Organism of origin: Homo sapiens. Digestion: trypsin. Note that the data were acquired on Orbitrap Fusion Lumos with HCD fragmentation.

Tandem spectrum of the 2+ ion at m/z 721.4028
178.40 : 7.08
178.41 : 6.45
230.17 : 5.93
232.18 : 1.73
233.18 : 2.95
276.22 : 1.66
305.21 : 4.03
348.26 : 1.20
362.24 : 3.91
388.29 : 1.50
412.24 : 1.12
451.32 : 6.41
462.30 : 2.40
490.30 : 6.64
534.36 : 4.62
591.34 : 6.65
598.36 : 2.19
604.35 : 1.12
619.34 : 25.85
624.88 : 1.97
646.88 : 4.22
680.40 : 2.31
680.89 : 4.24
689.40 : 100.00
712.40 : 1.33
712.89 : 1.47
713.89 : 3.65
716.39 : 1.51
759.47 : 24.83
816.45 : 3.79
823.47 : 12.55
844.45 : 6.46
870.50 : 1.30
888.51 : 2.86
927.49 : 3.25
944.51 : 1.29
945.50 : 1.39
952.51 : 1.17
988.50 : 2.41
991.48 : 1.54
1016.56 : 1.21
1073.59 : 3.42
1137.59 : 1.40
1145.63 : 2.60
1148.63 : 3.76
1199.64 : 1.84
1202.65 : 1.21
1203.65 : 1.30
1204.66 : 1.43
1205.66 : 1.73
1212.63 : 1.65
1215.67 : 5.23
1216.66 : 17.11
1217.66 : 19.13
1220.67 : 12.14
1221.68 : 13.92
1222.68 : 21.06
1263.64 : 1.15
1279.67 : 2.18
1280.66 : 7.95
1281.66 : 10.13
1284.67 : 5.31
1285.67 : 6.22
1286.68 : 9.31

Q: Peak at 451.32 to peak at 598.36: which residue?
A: That is a gap of 147.04, so it matches methionine (M) with oxidation (residue mass 147.04).

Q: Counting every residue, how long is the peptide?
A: The peptide is 7 residues long.

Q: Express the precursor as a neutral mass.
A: 1440.791 Da, obtained as 2 × (m/z − 1.00728).

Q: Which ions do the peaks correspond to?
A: 451.32 y1, 598.36 y2, 823.47 y4, 412.24 y4^2+, 952.51 y5, 362.24 b1, 490.30 b2, 619.34 b3, 716.39 b4, 844.45 b5, 991.48 b6, 534.36 y2-CH4SO, 759.47 y4-CH4SO, 888.51 y5-CH4SO, 927.49 b6-CH4SO, 462.30 a2, 591.34 a3, 816.45 a5, 689.40 p-CH4SO^2+, 712.40 p-H2O^2+, 712.89 p-NH3^2+, 305.21 intact tag

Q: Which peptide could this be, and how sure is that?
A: (+304.21)-GQEPQM(+15.99)K(+304.21)
Confidence in the match: 99%